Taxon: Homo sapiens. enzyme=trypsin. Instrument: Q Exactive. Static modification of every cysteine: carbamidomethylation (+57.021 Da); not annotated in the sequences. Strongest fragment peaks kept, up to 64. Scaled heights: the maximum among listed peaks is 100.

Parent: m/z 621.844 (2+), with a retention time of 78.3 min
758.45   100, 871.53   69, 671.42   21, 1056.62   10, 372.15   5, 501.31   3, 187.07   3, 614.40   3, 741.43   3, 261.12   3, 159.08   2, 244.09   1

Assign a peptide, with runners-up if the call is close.
DAGQISGLNVLR
Match confidence: 99%

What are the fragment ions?
a2: 159.08
b2: 187.07
b3: 244.09
b4: 372.15
y4: 501.31
y5: 614.40
y6: 671.42
y7-17: 741.43
y7: 758.45
y8: 871.53
y10: 1056.62